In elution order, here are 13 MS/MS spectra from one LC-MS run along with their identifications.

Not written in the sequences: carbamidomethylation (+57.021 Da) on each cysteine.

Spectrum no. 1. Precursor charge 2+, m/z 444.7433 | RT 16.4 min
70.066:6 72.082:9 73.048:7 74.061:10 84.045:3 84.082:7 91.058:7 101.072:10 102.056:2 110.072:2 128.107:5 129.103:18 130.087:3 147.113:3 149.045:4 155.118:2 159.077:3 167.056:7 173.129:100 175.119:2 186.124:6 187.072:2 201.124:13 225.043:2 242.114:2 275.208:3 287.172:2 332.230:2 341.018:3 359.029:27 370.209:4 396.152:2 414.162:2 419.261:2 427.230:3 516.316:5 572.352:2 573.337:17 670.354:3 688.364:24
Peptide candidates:
1. TVDGPSGKK (almost certain, 99%)
Modified residues: none; Intensity explained: 71%; Precursor neutral mass: 887.472 Da
Fragment assignments: a2 (173.129); y7 (688.364); y1-H2O (129.103); y6 (573.337); b2 (201.124); a1 (74.061); V immonium (72.082); K-NH3 immonium (84.082); internal-GK (186.124); P immonium (70.066); y5 (516.316); internal-PSGK (370.209); y1-NH3 (130.087); y1 (147.113); y2 (275.208); y7-H2O (670.354); y3 (332.230); internal-GPS (242.114); y6^2 (287.172); y4 (419.261)

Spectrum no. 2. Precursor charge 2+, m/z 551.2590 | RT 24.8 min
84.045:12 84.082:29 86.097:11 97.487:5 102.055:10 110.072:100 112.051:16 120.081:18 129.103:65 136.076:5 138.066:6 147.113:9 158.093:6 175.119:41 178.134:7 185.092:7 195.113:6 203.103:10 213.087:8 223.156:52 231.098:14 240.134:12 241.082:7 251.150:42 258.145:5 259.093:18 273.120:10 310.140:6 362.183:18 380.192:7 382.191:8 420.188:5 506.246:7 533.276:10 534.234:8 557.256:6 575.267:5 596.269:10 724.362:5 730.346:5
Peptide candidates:
1. HLESEKTEE (almost certain, 98%)
Modified residues: none; Intensity explained: 59%; Precursor neutral mass: 1100.503 Da
Fragment assignments: H immonium (110.072); a2 (223.156); b2 (251.150); K-NH3 immonium (84.082); y2-H2O (259.093); b3-H2O (362.183); internal-TE (231.098); E-H2O immonium (84.045); internal-EK-H2O (240.134); L/I immonium (86.097); E immonium (102.055); b5 (596.269); internal-TE-CO (203.103); internal-TE-H2O (213.087); y4 (506.246); b3 (380.192); internal-EK (258.145); b6 (724.362)

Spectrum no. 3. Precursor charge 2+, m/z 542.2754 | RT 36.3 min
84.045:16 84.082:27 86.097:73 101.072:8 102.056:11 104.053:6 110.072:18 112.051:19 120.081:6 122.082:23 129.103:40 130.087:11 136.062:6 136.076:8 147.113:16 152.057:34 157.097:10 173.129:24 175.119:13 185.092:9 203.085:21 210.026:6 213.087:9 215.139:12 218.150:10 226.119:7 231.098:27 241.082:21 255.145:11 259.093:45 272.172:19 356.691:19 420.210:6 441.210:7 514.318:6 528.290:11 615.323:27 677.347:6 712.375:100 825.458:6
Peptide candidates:
1. EELPSQQPR (almost certain, 99%)
Modified residues: none; Intensity explained: 59%; Precursor neutral mass: 1082.536 Da
Fragment assignments: y6 (712.375); L/I immonium (86.097); b2 (259.093); a2 (231.098); y5 (615.323); b2-H2O (241.082); y6^2 (356.691); y2 (272.172); E-H2O immonium (84.045); y1 (175.119); y2-NH3 (255.145); y4 (528.290); a1 (102.056); internal-PS-CO (157.097); internal-PS (185.092); Q immonium (101.072); internal-PSQQ (441.210); internal-QP (226.119); y7 (825.458)

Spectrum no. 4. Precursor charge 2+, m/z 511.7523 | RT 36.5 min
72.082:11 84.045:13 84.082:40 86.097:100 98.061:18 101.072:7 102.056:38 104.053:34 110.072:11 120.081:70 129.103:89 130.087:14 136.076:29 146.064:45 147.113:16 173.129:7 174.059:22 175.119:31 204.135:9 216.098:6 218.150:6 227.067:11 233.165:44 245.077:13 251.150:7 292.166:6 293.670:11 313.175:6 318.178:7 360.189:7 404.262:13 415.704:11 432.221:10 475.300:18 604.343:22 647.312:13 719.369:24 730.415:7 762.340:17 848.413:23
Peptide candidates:
1. LFDSQNNGK (almost certain, 99%)
Modified residues: none; Intensity explained: 51%; Precursor neutral mass: 1021.490 Da
Fragment assignments: L/I immonium (86.097); y1-H2O (129.103); F immonium (120.081); a2 (233.165); K-NH3 immonium (84.082); y7 (762.340); y1 (147.113); y1-NH3 (130.087); y6 (647.312); Q-NH3 immonium (84.045); y4 (432.221); y2 (204.135); Q immonium (101.072); y3 (318.178)

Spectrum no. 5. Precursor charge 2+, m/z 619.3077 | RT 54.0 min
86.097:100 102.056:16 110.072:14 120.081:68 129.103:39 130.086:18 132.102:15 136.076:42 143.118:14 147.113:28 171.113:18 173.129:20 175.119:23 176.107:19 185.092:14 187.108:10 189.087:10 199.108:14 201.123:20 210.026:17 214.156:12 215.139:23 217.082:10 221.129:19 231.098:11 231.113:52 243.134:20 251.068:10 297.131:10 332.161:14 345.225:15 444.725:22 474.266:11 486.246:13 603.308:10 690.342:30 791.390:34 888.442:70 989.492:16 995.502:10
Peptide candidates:
1. FTTPTSEEIGR (almost certain, 99%)
Modified residues: none; Intensity explained: 67%; Precursor neutral mass: 1236.601 Da
Fragment assignments: L/I immonium (86.097); y8 (888.442); F immonium (120.081); b2-H2O (231.113); y7 (791.390); y6 (690.342); internal-EI-CO (215.139); y1 (175.119); y8^2 (444.725); internal-EI (243.134); a2 (221.129); internal-IG (171.113); E immonium (102.056); y9 (989.492); y3 (345.225); internal-IG-CO (143.118); b3-H2O (332.161); internal-TP (199.108); y9-H2O^2 (486.246); y4 (474.266); y5 (603.308); internal-TS (189.087); internal-SE (217.082)

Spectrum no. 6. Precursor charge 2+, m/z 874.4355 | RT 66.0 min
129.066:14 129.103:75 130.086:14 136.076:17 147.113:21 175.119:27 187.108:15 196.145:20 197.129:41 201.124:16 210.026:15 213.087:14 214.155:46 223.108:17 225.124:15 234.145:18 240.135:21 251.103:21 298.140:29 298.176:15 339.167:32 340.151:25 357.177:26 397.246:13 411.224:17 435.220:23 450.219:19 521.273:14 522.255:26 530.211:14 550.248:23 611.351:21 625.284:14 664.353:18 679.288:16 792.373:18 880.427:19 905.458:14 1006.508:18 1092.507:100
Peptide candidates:
1. QIDVTVPDSETLSSEK (highly likely, 90%)
Modified residues: none; Intensity explained: 48%; Precursor neutral mass: 1746.856 Da
Fragment assignments: y10 (1092.507); y1-H2O (129.103); a2 (214.155); b3-H2O (339.167); b3 (357.177); b3-NH3 (340.151); y1 (147.113); y4 (450.219); y8 (880.427); y6 (664.353); b2-NH3 (225.124); internal-TVP (298.176); internal-PDSET (530.211); y1-NH3 (130.086); internal-VTVP (397.246)

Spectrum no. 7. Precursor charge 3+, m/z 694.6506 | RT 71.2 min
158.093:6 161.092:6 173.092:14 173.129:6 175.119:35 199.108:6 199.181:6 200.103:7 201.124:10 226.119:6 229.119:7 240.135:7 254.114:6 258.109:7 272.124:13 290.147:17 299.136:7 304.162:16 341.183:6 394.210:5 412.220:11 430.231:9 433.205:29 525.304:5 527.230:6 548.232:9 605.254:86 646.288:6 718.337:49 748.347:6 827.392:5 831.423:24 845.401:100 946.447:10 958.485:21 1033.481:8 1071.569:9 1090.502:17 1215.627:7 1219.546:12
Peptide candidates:
1. TSTMAATAQEGSDLLGDEER (almost certain, 99%)
Modified residues: none; Intensity explained: 60%; Precursor neutral mass: 2080.930 Da
Fragment assignments: y5 (605.254); y6 (718.337); y1 (175.119); y3 (433.205); y7 (831.423); y10 (1090.502); y2 (304.162); internal-AT (173.092); b3-H2O (272.124); y11 (1219.546); y8 (946.447); internal-DL-CO (201.124); y4 (548.232); y9 (1033.481); internal-AQ (200.103); internal-DL (229.119); internal-QE (258.109); y1-NH3 (158.093); a2 (161.092); b7-H2O (646.288)

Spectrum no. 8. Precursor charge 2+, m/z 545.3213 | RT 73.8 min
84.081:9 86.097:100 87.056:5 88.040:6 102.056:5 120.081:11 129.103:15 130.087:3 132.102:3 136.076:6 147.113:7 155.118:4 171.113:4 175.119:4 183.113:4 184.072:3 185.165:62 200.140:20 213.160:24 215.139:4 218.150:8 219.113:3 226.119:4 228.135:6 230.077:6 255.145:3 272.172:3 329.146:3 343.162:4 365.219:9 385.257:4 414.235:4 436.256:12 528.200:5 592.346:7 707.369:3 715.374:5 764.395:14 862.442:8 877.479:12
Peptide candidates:
1. LVLGDGVAFAK (almost certain, 99%)
Modified residues: none; Intensity explained: 83%; Precursor neutral mass: 1088.628 Da
Fragment assignments: L/I immonium (86.097); a2 (185.165); b2 (213.160); y2-H2O (200.140); y1-H2O (129.103); y8 (764.395); y4 (436.256); y9 (877.479); F immonium (120.081); y3 (365.219); K-NH3 immonium (84.081); y2 (218.150); y6 (592.346); y1 (147.113); internal-GVA (228.135); D immonium (88.040); internal-GDG (230.077); internal-LGDG (343.162); internal-LG (171.113); y1-NH3 (130.087); y7 (707.369); internal-AF (219.113); internal-GDGV (329.146)

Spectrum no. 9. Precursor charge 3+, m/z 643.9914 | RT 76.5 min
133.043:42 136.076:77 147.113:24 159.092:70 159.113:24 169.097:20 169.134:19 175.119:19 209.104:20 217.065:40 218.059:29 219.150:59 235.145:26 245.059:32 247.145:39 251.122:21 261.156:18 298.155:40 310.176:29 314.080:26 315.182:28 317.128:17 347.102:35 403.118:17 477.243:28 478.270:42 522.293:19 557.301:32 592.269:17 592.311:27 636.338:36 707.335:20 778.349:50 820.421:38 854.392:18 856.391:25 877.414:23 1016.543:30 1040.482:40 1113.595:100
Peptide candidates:
1. VGCGEWKPPVIDNPAYK (almost certain, 99%)
Modified residues: only the fixed ones; Intensity explained: 48%; Precursor neutral mass: 1928.952 Da
Fragment assignments: y10 (1113.595); Y immonium (136.076); W immonium (159.092); C(cam) immonium (133.043); y4 (478.270); y7 (820.421); internal-PPVIDN (636.338); internal-CGE (347.102); y10^2 (557.301); y9 (1016.543); y2 (310.176); y5 (592.311); y1 (147.113); y6 (707.335); internal-PPVID (522.293); b3 (317.128)

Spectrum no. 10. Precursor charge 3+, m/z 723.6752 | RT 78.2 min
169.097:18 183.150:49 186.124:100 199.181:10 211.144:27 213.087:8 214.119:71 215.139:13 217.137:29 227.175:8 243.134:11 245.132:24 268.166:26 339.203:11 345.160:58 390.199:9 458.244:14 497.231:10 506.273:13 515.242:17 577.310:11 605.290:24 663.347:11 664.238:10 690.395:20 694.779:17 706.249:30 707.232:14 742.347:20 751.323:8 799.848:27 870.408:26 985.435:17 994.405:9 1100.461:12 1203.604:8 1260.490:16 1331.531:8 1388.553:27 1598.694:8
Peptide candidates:
1. NVMLLPLGACDDGAHSQNEK (almost certain, 99%)
Modified residues: only the fixed ones; Intensity explained: 76%; Precursor neutral mass: 2168.004 Da
Fragment assignments: a2 (186.124); b2 (214.119); b3 (345.160); internal-LP-CO (183.150); internal-ML-CO (217.137); y15^2 (799.848); y13 (1388.553); internal-LP (211.144); y8 (870.408); internal-PLG (268.166); internal-ML (245.132); y5 (605.290); y6 (742.347); y9 (985.435); y13^2 (694.779); y11 (1260.490); b4 (458.244); y10 (1100.461); internal-PLGA (339.203); internal-LL-CO (199.181); y3 (390.199); y15 (1598.694); y12 (1331.531); y14^2 (751.323); internal-LL (227.175)

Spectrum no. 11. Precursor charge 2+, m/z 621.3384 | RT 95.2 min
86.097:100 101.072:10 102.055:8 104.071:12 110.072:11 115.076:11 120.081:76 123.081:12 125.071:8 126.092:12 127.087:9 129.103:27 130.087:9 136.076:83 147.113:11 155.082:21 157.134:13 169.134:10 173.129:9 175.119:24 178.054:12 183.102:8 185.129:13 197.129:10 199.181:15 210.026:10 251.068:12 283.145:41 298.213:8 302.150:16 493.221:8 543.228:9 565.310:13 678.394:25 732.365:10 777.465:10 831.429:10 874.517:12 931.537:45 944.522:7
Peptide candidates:
1. YFGPVLNYLR (almost certain, 99%)
Modified residues: none; Intensity explained: 64%; Precursor neutral mass: 1240.662 Da
Fragment assignments: L/I immonium (86.097); Y immonium (136.076); F immonium (120.081); y8 (931.537); a2 (283.145); y5 (678.394); y1 (175.119); internal-GP (155.082); internal-FGP (302.150); y4 (565.310); y7 (874.517); y6 (777.465); internal-PV-CO (169.134); internal-PV (197.129); internal-GP-CO (127.087)

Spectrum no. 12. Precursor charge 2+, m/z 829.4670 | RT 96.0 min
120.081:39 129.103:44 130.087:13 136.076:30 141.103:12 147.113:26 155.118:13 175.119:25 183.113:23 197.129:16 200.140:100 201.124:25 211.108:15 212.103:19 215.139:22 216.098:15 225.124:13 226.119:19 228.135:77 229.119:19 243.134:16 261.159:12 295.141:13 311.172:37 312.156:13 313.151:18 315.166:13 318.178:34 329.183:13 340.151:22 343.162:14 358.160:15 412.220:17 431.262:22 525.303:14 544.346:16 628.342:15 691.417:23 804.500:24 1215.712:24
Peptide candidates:
1. NLTNPNTVIFLIGNK (almost certain, 99%)
Modified residues: none; Intensity explained: 77%; Precursor neutral mass: 1656.919 Da
Fragment assignments: a2 (200.140); b2 (228.135); y1-H2O (129.103); F immonium (120.081); b3-H2O (311.172); y3 (318.178); y1 (147.113); internal-TV (201.124); y11 (1215.712); y7 (804.500); internal-TV-H2O (183.113); y6 (691.417); internal-LT (215.139); y4 (431.262); internal-NP (212.103); internal-TNP (313.151); internal-PNTV (412.220); internal-LT-H2O (197.129); y5 (544.346); b2-NH3 (211.108); internal-TN (216.098); internal-PNTVI (525.303); y1-NH3 (130.087); b3-NH3 (312.156); internal-TNP-H2O (295.141); internal-NTV (315.166); b3 (329.183); y2 (261.159)

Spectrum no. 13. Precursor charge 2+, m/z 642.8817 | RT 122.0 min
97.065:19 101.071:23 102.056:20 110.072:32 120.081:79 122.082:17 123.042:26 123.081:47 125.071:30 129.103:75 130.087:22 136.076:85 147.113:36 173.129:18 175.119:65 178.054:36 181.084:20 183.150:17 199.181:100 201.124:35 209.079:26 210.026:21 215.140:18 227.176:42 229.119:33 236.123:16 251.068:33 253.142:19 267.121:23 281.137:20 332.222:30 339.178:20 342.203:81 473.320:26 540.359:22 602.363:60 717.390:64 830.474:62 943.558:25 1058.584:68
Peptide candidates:
1. LIDLLDEGLKR (almost certain, 99%)
Modified residues: none; Intensity explained: 41%; Precursor neutral mass: 1283.749 Da
Fragment assignments: a2 (199.181); b3 (342.203); y9 (1058.584); y1 (175.119); y6 (717.390); y7 (830.474); y5 (602.363); b2 (227.176); y4 (473.320); y8 (943.558); E immonium (102.056)

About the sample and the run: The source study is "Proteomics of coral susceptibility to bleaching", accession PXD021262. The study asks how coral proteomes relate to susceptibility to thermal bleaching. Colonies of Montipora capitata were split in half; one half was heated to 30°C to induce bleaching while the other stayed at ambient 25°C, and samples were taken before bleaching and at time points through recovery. The digesting enzyme was trypsin. Recorded with HCD fragmentation (instrument: Q Exactive).